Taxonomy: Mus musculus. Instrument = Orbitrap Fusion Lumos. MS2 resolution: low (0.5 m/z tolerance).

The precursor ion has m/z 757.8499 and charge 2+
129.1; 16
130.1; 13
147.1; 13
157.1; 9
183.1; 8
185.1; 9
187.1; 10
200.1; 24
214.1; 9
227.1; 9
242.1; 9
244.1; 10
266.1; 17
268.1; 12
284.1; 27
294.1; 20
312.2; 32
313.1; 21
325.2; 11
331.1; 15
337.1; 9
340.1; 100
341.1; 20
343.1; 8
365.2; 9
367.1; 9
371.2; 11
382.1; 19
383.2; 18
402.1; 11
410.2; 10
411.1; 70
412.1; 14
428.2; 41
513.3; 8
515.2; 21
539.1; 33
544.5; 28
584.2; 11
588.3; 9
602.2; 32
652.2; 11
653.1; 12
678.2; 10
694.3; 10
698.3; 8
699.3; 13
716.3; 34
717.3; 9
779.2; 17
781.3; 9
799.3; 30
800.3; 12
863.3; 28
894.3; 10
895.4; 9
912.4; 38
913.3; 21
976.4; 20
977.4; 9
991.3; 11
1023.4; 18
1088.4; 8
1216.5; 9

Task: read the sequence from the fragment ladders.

The neutral mass of the precursor (m/z 757.8499, 2+) is 1513.685 Da.

We read the y series from the C-terminus, starting from water plus a proton (19.018):
y1 147.1: +128.1 = K/Q
y2 284.1: +137.0 = H
y3 371.2: +87.1 = S
y4 428.2: +57.0 = G
y5 515.2: +87.0 = S
y6 602.2: +87.0 = S
y7 716.3: +114.1 = N
y8 863.3: +147.0 = tentatively F, or M(+15.99)
y9 976.4: +113.1 = L/I
Step from the final y ion to the whole peptide (MH+): 538.3 = an unresolved gap

Reading the b ions from the N-terminus, with a proton (1.007) as the start:
b? 340.1: +339.1 = an unresolved gap
b? 411.1: +71.0 = A
b? 539.1: +128.0 = K/Q
b? 652.2: +113.1 = L/I
b? 799.3: +147.1 = tentatively F, or M(+15.99)

What the steps support is (339.1 Da)A(K/Q)L(147.1 Da)NSSGSH(K/Q); they leave the rest open. L stands for leucine or isoleucine, which have the same mass.

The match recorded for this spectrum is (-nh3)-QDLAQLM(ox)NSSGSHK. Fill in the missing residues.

Gap 339.1 -> (-nh3)-QDL (339.143)
Gap 147.1 -> M(ox) (147.035)
Peptide mass: 1513.683 Da (calculated).

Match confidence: 0.99
Peak identities: {"y1": 147.1, "y2": 284.1, "y3": 371.2, "y4": 428.2, "y5": 515.2, "y6": 602.2, "y7": 716.3, "y8": 863.3, "y9": 976.4, "y11²⁺": 588.3, "b3": 340.1, "b4": 411.1, "b5": 539.1, "b6": 652.2, "b7": 799.3, "y1-H2O": 129.1, "y2-H2O": 266.1, "y7-H2O": 698.3, "b7-H2O": 781.3, "a3": 312.2, "b4+i": 412.1, "y7+i": 717.3, "b7+i": 800.3, "y9+i": 977.4}